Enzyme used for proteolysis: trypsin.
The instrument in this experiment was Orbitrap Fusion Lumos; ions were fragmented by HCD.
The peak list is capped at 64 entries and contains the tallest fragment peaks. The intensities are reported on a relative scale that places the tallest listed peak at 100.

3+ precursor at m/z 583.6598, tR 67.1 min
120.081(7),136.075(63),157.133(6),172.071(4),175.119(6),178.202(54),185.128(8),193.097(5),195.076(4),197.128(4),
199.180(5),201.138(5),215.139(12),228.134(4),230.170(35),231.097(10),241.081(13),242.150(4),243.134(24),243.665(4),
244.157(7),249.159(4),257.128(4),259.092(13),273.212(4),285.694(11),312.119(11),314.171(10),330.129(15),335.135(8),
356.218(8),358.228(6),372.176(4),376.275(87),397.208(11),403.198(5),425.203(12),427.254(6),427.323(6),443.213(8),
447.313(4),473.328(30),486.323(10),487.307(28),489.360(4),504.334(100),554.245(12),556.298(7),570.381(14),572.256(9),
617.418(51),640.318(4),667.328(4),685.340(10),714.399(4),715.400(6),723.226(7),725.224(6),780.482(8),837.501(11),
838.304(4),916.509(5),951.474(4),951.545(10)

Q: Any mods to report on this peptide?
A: Yes, the peptide bears a TMT 6/10/11-plex tag on K13.

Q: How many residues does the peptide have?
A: Residues: 13.

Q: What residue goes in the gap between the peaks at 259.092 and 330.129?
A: The step is 71.037; alanine (A) has residue mass 71.037 and matches it.

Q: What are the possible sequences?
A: EEALELINGYIQK[+229.1629] - near certain, 99%

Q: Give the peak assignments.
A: y1 +K[+229.1629] = 376.275; y2 +Q = 504.334; y3 +I = 617.418; y4 +Y = 780.482; y5 +G = 837.501; y6 +N = 951.545; b2 +EE = 259.092; b3 +A = 330.129; b4 +L = 443.213; b5 +E = 572.256; b6 +L = 685.340; y2-H2O = 486.323; y2-NH3 = 487.307; y2-NH3++ = 244.157; b2-H2O = 241.081; b3-H2O = 312.119; b4-H2O = 425.203; b5-H2O = 554.245; b6-H2O = 667.328; b9-H2O = 951.474; a2 = 231.097; int(AL-CO) = 157.133; int(NG) = 172.071; int(AL) = 185.128; int(LE-CO) = 215.139; int(IN) = 228.134; int(IQ) = 242.150; int(LE) = 243.134; int(EAL) = 314.171; int(NGY) = 335.135; int(LEL) = 356.218; int(ALEL) = 427.254; imm Y = 136.075; intact tag = 230.170

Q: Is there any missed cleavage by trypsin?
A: The peptide contains none.